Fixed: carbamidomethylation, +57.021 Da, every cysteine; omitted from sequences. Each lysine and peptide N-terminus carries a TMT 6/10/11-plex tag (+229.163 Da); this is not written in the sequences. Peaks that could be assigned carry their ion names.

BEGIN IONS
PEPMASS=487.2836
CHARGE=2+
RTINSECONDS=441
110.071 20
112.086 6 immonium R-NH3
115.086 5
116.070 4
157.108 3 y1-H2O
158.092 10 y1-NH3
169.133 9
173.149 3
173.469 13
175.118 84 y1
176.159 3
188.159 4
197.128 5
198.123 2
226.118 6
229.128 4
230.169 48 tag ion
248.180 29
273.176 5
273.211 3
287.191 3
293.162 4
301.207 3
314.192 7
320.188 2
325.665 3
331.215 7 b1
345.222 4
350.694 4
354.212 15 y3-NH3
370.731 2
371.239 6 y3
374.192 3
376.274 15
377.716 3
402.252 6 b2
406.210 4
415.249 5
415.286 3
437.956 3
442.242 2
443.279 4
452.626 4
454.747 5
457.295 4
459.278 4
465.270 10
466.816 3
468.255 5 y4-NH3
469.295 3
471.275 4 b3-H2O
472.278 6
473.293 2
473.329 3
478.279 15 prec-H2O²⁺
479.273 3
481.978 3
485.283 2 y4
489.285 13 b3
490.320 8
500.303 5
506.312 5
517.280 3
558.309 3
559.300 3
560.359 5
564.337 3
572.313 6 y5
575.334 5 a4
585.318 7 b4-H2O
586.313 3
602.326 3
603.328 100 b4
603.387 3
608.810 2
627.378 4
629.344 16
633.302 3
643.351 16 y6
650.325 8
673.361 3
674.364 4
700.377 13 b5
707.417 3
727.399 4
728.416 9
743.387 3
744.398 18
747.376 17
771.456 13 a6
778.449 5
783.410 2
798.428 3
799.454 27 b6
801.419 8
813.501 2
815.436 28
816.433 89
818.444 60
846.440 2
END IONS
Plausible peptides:
1) TASNPVR [99%]
PTMs: only the fixed ones
Molecular formula: C38[13C]4H73N12[15N]O13
Mass error: -3.0 ppm
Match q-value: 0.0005
Neutral mass: 972.553 Da
Order not shown by the fragments: none

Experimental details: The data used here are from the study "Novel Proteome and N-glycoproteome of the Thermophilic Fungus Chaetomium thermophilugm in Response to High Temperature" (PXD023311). The sample analysed here came from Thermochaetoides thermophila. Protein digestion was performed with trypsin. Instrument: Q Exactive Plus (fragmentation by HCD).